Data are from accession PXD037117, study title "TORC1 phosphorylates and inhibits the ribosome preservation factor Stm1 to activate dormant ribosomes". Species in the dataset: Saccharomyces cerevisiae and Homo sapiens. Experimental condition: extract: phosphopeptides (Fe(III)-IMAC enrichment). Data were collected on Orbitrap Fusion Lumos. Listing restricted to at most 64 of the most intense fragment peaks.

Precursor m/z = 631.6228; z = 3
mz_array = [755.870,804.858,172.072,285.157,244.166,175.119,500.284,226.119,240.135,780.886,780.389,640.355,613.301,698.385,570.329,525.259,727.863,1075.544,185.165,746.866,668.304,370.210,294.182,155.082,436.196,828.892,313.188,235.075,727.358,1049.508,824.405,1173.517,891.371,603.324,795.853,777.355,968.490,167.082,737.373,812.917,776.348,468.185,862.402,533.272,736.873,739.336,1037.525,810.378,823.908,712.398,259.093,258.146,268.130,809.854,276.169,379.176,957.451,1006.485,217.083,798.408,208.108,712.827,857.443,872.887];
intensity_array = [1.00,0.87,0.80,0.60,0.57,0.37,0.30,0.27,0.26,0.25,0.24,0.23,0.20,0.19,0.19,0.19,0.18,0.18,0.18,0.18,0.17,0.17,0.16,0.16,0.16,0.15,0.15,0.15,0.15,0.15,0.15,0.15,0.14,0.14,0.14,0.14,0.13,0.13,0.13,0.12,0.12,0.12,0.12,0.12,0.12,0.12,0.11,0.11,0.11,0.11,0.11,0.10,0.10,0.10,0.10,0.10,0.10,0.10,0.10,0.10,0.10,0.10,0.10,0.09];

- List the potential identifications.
    NGIGPGSHSEFAASIGS[Phospho]PK	almost certain, 99%

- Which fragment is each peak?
  244.17,y2
468.19,y4
668.30,y6
739.34,y7
810.38,y8
957.45,y9
1173.52,y11
776.35,y15^2+
804.86,y16^2+
172.07,b2
285.16,b3
313.19,y3-98
370.21,y4-98
570.33,y6-98
712.40,y8-98
1075.54,y11-98
727.36,y15-98^2+
755.87,y16-98^2+
795.85,y16-18^2+
268.13,b3-17
155.08,internal-GP
217.08,internal-SE
240.14,internal-SIG-18
258.15,internal-SIG
379.18,internal-PGSH
727.86,y15-98^2+ 13C

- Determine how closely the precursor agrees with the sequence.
  Error in ppm: 0.0 (calculated m/z 631.6228).

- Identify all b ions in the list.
  b2 and b3.

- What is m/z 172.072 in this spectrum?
  m/z 172.072 = b2; the first 2 residues (NG), charge 1+.